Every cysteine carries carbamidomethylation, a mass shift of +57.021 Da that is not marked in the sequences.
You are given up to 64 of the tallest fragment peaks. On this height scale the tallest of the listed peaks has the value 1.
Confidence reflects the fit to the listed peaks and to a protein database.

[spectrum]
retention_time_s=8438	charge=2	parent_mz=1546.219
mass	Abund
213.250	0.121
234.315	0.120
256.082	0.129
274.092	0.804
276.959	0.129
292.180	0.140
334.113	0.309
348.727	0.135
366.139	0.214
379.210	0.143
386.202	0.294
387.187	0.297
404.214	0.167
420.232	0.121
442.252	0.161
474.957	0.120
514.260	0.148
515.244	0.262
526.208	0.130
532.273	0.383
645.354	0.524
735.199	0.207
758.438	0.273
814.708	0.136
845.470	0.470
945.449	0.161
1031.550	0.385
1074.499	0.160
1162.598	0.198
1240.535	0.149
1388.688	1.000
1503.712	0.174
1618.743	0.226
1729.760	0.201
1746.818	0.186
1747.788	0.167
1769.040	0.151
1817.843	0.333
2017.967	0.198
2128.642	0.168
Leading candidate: LSSAGGWTGQESLAQDDPEMWSLLQQEK - confident
Mods: none; Theoretical neutral mass: 3090.4240 Da; Bond coverage: 14 of 27; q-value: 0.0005; Neutral mass: 3090.423 Da; Termini: one end was not made by the enzyme
Fragment annotation: 386.202 y_3-H2O, 387.187 y_3-NH3, 404.214 y_3, 514.260 y_4-H2O, 515.244 y_4-NH3, 532.273 y_4, 645.354 y_5, 758.438 y_6, 845.470 y_7, 945.449 b_10, 1031.550 y_8, 1074.499 b_11, 1162.598 y_9, 1388.688 y_11, 1503.712 y_12, 1618.743 y_13, 1729.760 y_14-NH3, 1746.818 y_14, 1817.843 y_15, 2017.967 y_17

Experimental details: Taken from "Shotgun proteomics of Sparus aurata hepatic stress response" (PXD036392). The biological material was derived from Sparus aurata. Sample details: material: liver; trial: net handling; time: 45 days. Proteins were digested with trypsin. Instrument used: Q Exactive.